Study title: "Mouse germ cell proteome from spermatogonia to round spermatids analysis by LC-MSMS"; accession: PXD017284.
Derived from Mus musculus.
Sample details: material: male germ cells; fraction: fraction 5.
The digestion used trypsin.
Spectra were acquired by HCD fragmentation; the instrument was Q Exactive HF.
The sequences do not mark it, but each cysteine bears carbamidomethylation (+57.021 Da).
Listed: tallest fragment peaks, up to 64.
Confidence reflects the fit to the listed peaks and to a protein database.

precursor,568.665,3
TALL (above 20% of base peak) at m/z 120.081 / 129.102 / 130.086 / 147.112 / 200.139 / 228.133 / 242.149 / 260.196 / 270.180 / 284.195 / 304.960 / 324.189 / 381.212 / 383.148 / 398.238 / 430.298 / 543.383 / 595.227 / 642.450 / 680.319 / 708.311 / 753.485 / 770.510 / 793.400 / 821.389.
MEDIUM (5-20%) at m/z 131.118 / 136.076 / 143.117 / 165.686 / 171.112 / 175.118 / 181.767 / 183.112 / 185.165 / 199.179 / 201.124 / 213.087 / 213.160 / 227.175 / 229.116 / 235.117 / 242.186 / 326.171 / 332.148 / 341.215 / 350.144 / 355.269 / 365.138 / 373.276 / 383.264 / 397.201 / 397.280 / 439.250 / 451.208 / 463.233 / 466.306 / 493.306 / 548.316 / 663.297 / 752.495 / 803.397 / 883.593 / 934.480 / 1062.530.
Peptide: MNHPDLLIQVLGILK 0.99
Elemental formula: C78H134N20O20S | Bond coverage: 11 of 14 | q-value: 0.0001 | Organism: Mus musculus | Observed mass: 1702.973 Da | Order not shown by the fragments: M1-H3, P4-D5
Marked peaks: 147.112 y1 | 260.196 y2 | 373.276 y3 | 430.298 y4 | 543.383 y5 | 642.450 y6 | 770.510 y7 | 883.593 y8 | 383.148 b3 | 595.227 b5 | 708.311 b6 | 821.389 b7 | 934.480 b8 | 1062.530 b9 | 129.102 y1-H2O | 130.086 y1-NH3 | 242.186 y2-H2O | 355.269 y3-H2O | 753.485 y7-NH3 | 365.138 b3-H2O | 680.319 a6 | 793.400 a7 | 143.117 internal-LG-CO | 171.112 internal-LG | 185.165 internal-VL-CO | 199.179 internal-LL-CO | 200.139 internal-QV-CO | 201.124 internal-DL-CO | 213.087 internal-PD | 213.160 internal-VL | 227.175 internal-LL | 228.133 internal-QV | 229.116 internal-DL | 235.117 internal-HP | 242.149 internal-IQ | 270.180 internal-VLG | 284.195 internal-LGI | 326.171 internal-PDL | 341.215 internal-IQV | 350.144 internal-HPD | 383.264 internal-VLGI | 397.280 internal-LGIL | 398.238 internal-QVLG | 439.250 internal-PDLL